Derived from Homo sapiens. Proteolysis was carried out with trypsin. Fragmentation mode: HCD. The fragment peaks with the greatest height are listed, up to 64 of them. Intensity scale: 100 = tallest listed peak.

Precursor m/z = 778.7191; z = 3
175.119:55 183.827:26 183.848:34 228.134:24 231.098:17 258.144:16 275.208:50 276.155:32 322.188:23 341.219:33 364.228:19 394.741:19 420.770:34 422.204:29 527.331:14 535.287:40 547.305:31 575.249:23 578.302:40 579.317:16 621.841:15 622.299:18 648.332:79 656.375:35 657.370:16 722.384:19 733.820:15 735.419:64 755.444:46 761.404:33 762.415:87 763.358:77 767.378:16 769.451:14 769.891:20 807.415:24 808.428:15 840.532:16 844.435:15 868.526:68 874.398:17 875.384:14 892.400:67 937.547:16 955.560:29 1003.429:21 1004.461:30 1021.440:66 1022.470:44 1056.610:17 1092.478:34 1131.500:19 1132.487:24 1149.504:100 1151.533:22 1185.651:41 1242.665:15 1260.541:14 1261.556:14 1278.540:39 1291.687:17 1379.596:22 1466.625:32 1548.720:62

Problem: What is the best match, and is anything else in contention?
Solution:
1. RKLEEVLSTEGAEEN(+0.98)GNSDKK (confident, 99%)

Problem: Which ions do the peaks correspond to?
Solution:
| m/z | ion |
|---|---|
| 231.10 | internal TE |
| 275.21 | y2 |
| 527.33 | b4 |
| 575.25 | y11++ |
| 621.84 | b11++ |
| 648.33 | y6 |
| 656.38 | b5 |
| 733.82 | y14++ |
| 755.44 | b6 |
| 763.36 | y7 |
| 840.53 | a7 |
| 868.53 | b7 |
| 874.40 | y8-H2O |
| 875.38 | y8-NH3 |
| 892.40 | y8 |
| 937.55 | b8-H2O |
| 955.56 | b8 |
| 1003.43 | y9-H2O |
| 1021.44 | y9 |
| 1056.61 | b9 |
| 1092.48 | y10 |
| 1131.50 | y11-H2O |
| 1132.49 | y11-NH3 |
| 1149.50 | y11 |
| 1185.65 | b10 |
| 1242.67 | b11 |
| 1260.54 | y12-H2O |
| 1278.54 | y12 |
| 1379.60 | y13 |
| 1466.63 | y14 |

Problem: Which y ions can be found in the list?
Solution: y2, y6, y7, y8, y9, y10, y11, y12, y13 and y14.

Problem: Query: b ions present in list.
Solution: b4, b5, b6, b7, b8, b9, b10 and b11.

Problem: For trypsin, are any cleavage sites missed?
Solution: 3 (after R1, K2 and K20).

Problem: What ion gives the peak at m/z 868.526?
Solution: You are looking at b7 at m/z 868.526, which corresponds to the first 7 residues (RKLEEVL), charge 1+.